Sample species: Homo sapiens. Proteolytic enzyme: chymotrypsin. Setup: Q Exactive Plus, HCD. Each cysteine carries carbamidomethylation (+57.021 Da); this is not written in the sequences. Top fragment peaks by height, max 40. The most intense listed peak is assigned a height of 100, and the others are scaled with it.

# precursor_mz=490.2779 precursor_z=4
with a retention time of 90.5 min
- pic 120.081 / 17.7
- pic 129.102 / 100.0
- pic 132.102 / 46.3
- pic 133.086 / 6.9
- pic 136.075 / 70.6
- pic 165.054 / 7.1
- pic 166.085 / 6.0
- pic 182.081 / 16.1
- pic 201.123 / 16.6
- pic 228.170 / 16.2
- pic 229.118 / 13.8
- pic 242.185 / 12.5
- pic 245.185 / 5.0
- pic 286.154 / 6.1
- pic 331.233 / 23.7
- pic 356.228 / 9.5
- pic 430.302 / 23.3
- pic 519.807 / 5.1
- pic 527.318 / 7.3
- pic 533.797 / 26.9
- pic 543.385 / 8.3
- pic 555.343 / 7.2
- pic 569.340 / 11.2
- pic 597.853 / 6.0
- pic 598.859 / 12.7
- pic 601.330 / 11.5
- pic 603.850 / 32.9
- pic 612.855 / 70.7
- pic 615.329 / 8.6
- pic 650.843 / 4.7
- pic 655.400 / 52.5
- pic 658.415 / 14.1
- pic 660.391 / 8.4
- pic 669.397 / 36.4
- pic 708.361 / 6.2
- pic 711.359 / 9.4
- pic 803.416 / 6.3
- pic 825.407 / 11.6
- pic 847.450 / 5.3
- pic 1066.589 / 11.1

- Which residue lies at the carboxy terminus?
  Leucine or isoleucine (L/I).

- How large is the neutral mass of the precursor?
  A neutral mass of 1957.082 Da follows from (m/z − 1.00728) × 4.

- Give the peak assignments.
  y1 +L = 132.102 | y3 +KA = 331.233 | y4 +V = 430.302 | y5 +L = 543.385 | y6 +D = 658.415 | b2 +IK = 242.185 | b3 +N = 356.228 | b10 = 1066.589 | b10 2+ = 533.797 | b11 2+ +Y = 615.329 | b12 2+ +A = 650.843 | b13 2+ +D = 708.361 | imm Y = 136.075

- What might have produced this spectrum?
  IKNPKLEAGDYADLVKAL - almost certain, 99%

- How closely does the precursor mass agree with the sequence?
  The m/z should be 490.2794 in theory, so the error is -3.0 ppm.

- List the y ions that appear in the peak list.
  y1, y3, y4, y5 and y6.

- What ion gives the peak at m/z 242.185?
  For m/z 242.185, the assignment is b2: the first 2 residues (IK), charge 1+.

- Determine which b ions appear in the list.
  b2, b3, b10, b11, b12 and b13.